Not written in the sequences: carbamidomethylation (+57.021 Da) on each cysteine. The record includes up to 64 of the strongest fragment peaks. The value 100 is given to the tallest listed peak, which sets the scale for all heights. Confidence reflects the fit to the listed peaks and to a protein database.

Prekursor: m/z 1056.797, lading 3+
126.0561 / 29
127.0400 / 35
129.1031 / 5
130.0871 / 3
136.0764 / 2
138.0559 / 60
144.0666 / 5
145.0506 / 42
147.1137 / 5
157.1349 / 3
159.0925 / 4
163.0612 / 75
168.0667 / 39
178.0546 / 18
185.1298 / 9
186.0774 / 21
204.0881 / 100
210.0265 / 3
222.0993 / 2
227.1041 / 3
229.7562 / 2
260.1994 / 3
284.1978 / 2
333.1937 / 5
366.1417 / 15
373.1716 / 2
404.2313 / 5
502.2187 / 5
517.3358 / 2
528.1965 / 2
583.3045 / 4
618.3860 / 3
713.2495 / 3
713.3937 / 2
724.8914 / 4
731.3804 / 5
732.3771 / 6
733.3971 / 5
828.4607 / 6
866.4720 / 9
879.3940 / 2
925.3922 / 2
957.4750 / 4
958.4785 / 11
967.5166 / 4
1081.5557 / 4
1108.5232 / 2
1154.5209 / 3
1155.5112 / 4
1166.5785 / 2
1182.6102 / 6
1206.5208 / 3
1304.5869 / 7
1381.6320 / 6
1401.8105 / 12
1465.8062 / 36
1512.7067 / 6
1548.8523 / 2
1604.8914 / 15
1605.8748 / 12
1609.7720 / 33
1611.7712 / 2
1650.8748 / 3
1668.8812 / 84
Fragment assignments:
147.1137,y1 +K
260.1994,y2 +L
517.3358,y5 +GTV
618.3860,y6 +T
866.4720,y8 +TM(+15.99)
967.5166,y9 +T
1081.5557,y10 +N
1182.6102,y11 +T
185.1298,b2 +LA
284.1978,b3 +V
129.1031,y1-H2O
130.0871,y1-NH3
583.3045,b6-NH3
157.1349,a2
138.0559,HexNAc fragment
144.0666,HexNAc fragment
168.0667,HexNAc-2H2O
186.0774,HexNAc-H2O
204.0881,HexNAc
366.1417,HexHexNAc
528.1965,Hex2HexNAc
733.3971,Y0++
1465.8062,Y0
1668.8812,Y1
First choice: LAVTN(+1702.58)TTM(+15.99)TGTVLK - fairly high
PTMs: an N-glycan of composition HexNAc2Hex8 on N5 and oxidation on M8
Chemical formula: C126H218N18O72S
Intensity explained: 52%
Bonds covered: 9 of 13
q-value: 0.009
Protein match: Stromal interaction molecule 1 (STIM1, Q13586)
Protein positions: 167-180
Residues whose order the peaks leave open: L1-A2, T7-M8, G10-V12

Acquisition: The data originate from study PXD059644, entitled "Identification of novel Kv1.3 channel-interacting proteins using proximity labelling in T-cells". organism=Homo sapiens. Sample conditions: strain: Jurkat clone E6-1; material: cells; medium: RPMI-1640 with 10% FBS. Protease: trypsin. These spectra were measured on Q Exactive. Multiply charged fragments may be listed at their singly charged m/z, since the data were charge-deconvoluted.